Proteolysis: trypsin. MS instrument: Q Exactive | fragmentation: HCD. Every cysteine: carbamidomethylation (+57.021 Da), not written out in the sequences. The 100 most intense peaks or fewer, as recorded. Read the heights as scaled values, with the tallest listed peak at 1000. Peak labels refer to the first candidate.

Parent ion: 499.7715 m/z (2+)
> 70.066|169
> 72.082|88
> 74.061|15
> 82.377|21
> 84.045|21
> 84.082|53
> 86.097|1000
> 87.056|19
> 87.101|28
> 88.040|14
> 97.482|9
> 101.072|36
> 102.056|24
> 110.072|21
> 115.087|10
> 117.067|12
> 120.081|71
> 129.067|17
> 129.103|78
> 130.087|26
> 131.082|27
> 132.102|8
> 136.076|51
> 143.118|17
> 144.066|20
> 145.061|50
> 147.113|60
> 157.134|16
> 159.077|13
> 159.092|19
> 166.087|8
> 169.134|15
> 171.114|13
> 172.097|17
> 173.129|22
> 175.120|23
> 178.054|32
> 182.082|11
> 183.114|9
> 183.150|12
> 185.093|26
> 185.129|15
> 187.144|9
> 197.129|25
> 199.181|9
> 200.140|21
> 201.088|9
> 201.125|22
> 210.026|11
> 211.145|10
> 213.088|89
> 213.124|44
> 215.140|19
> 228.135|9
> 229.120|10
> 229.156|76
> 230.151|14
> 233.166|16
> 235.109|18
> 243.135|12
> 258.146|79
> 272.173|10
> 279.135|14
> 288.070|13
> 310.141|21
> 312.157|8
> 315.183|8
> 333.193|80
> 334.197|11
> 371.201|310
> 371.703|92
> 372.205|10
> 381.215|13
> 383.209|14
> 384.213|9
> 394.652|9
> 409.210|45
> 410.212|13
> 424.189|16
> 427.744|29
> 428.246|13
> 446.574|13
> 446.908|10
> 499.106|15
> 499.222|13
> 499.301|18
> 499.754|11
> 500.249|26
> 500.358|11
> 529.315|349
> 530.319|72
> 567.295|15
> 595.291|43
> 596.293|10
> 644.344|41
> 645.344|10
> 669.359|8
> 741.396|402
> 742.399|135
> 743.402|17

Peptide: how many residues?
Residue count: 9.

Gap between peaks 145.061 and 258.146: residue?
Difference 113.085, in line with leucine or isoleucine (L/I) (residue mass 113.084).

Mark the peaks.
147.11	y1
333.19	y2
529.32	y4
644.34	y5
741.40	y6
371.20	y6^2
427.74	y7^2
145.06	b2
258.15	b3
129.10	y1-H2O
130.09	y1-NH3
315.18	y2-H2O
117.07	a2
230.15	a3
143.12	internal-GL-CO
169.13	internal-PV-CO
171.11	internal-GL
183.15	internal-LP-CO
185.09	internal-PD-CO
197.13	internal-PV
211.15	internal-LP
213.09	internal-PD
310.14	internal-PDP
312.16	internal-DPV
383.21	internal-PVW
409.21	internal-PDPV
595.29	internal-PDPVW
70.07	immonium P
72.08	immonium V
84.08	immonium K-NH3
86.10	immonium L/I
88.04	immonium D
159.09	immonium W
87.10	immonium L/I isotope
334.20	y2 isotope
371.70	y6^2 isotope
372.21	y6^2 2nd isotope
410.21	internal-PDPV isotope
428.25	y7^2 isotope
530.32	y4 isotope
596.29	internal-PDPVW isotope
645.34	y5 isotope
742.40	y6 isotope
743.40	y6 2nd isotope

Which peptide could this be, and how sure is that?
{"SGLPDPVWK": "99%"}

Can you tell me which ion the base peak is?
The peak at m/z 86.097 belongs to immonium L/I, i.e. the immonium ion of leucine or isoleucine.

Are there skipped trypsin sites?
Missed sites: 0.

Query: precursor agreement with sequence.
The mass error is +5.2 ppm, as the calculated m/z is 499.7689.